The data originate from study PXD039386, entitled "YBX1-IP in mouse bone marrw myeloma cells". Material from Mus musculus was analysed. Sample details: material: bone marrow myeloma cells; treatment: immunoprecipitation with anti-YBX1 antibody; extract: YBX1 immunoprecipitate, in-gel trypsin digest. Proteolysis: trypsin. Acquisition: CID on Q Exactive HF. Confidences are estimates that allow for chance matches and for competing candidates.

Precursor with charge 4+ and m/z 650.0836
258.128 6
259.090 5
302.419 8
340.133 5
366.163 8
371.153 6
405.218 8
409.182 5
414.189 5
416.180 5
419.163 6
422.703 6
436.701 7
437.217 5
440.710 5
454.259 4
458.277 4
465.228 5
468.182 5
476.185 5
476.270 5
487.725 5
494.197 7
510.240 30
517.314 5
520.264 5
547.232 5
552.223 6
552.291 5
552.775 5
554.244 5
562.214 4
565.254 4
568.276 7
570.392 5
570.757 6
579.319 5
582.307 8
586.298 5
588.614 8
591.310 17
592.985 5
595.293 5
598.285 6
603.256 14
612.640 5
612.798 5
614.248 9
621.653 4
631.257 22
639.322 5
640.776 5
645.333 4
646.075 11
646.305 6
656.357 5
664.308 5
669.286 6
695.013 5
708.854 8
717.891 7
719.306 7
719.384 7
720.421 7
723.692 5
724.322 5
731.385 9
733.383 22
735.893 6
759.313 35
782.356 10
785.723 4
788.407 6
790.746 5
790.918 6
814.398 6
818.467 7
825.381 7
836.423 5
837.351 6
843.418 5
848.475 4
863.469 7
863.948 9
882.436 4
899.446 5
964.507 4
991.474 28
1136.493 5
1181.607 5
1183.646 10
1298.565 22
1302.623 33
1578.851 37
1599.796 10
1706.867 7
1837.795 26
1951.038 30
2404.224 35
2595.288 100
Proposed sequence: [+57.0215]-HPDSHQLFIGNLPHEVDKSELK - speculative, 35% / H[+57.0215]PDSHQLFIGNLPHEVDKSELK - speculative, 25% / HPD[+57.0215]SHQLFIGNLPHEVDKSELK - speculative, 5%
Precursor neutral mass: 2596.305 Da
Fragment annotation (best match): b6-H2O(2+) = 371.153, b7(2+) = 436.701, internal-DSHQ = 468.182, b4-H2O = 476.185, y4 = 476.270, b4 = 494.197, b8(2+) = 510.240, y10-H2O(2+) = 582.307, y10(2+) = 591.310, b10(2+) = 595.293, b5 = 631.257, y17(3+) = 656.357, b12(2+) = 708.854, y6 = 719.384, y13(2+) = 733.383, b6 = 759.313, y7 = 818.467, y15(2+) = 863.469, y10 = 1181.607, y14 = 1578.851